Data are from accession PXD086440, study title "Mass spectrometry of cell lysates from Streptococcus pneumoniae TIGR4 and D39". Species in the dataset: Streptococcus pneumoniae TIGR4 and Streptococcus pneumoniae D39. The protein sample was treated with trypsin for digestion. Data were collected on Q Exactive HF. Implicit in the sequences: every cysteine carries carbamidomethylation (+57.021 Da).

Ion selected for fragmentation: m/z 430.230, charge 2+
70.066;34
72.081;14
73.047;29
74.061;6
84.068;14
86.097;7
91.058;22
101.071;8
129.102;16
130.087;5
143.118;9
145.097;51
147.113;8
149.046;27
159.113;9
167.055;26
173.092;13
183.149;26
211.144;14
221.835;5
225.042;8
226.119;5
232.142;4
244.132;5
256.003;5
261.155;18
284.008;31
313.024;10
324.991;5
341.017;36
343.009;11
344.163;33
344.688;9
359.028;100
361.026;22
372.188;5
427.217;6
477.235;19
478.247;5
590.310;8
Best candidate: TAPLSENK
Match probability: 0.99
Also possible: none close
Monoisotopic mass: 858.4447 Da
Explained intensity: 29%
Bonds covered: 5 of 7
From protein: Amino acid ABC transporter, amino acid-binding protein/permease protein (SPD_0412, A0A0H2ZNS9)
Residues the ladder does not order: T1-A2, S5-E6
What each peak is: 147.113 [y_1], 261.155 [y_2], 477.235 [y_4], 590.310 [y_5], 173.092 [b_2], 129.102 [y_1-H2O], 130.087 [y_1-NH3], 244.132 [y_2-NH3], 372.188 [y_3-H2O], 74.061 [a_1], 145.097 [a_2], 427.217 [PLSE internal], 70.066 [imm P], 86.097 [imm L/I]